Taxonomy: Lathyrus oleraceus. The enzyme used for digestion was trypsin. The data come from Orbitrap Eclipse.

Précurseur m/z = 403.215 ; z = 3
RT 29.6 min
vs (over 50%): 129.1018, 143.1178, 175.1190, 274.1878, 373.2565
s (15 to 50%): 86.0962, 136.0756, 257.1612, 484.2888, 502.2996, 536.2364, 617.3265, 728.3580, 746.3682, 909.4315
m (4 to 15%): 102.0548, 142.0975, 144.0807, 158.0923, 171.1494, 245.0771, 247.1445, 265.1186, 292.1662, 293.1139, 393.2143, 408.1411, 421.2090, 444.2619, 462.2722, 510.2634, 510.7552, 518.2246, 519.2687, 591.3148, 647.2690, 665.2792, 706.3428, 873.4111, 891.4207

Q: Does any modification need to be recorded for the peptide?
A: No modification to report.

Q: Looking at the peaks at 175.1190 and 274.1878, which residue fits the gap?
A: The difference is 99.0688, which corresponds to valine (V), residue mass 99.0684.

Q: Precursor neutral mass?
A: 1206.623 Da, from (m/z − 1.00728) × 3.

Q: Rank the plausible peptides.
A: GIKYEDEVVR
ID confidence: confident
Runners-up: none in contention

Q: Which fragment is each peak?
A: 143.1178: a2, 274.1878: y2, 373.2565: y3, 175.1190: y1, 909.4315: y7, 502.2996: y4, 484.2888: y4-H2O, 746.3682: y6, 617.3265: y5, 136.0756: imm Y, 536.2364: int. KYED, 257.1612: y2-NH3, 86.0962: imm L/I, 728.3580: y6-H2O, 102.0548: imm E, 519.2687: y8++, 462.2722: b4, 706.3428: b6, 292.1662: int. KY, 158.0923: y1-NH3, 591.3148: b5, 245.0771: int. ED, 510.2634: y8-H2O++, 421.2090: int. KYE, 510.7552: y8-NH3++, 891.4207: y7-H2O, 408.1411: int. YED, 444.2619: b4-H2O, 293.1139: int. YE, 265.1186: int. YE-CO